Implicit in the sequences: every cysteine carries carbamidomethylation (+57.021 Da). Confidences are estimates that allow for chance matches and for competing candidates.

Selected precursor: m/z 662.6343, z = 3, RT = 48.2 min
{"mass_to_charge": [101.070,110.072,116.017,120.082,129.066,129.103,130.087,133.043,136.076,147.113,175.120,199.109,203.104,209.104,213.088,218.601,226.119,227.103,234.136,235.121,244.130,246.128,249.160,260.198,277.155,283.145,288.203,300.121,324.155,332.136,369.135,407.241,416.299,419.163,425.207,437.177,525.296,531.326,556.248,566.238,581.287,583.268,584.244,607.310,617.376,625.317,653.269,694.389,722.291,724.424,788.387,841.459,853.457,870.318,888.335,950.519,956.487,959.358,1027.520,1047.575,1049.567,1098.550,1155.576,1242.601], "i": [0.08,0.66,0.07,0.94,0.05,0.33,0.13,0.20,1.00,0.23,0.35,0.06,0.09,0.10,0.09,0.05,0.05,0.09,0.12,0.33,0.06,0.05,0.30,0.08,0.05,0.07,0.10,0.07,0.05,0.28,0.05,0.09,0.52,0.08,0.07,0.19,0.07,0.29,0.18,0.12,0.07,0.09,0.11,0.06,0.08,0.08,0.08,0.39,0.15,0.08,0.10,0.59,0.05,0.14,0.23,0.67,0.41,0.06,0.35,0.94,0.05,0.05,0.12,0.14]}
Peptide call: HPDSFCSGAADFYDKLR
Estimated confidence: 0.99
Modified residues: only the fixed ones
Elemental formula: C87H124N24O28S
Calculated mass: 1984.8738 Da
Error: +3.7 ppm
Matched intensity: 63%
Bond coverage: 14 of 16
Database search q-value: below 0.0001
Measured neutral mass: 1984.881 Da
Identified fragments:
mz,ion
101.070,int(GA-CO)
110.072,imm H
120.082,imm F
129.066,int(GA)
133.043,imm C(cam)
136.076,imm Y
175.120,y1
213.088,int(PD)
235.121,b2
244.130,int(DK)
288.203,y2
300.121,int(PDS)
332.136,b3-H2O
416.299,y3
419.163,b4-H2O
437.177,b4
531.326,y4
556.248,a5
566.238,b5-H2O
584.244,b5
694.389,y5
841.459,y6
870.318,b8-H2O
888.335,b8
956.487,y7
959.358,b9
1027.520,y8
1098.550,y9
1155.576,y10
1242.601,y11

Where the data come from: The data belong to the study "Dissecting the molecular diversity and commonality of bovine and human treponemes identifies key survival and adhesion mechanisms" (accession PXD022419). Conditions of this sample: material: cell pellet. Protein digestion was performed with trypsin. The mass spectrometer was Q Exactive.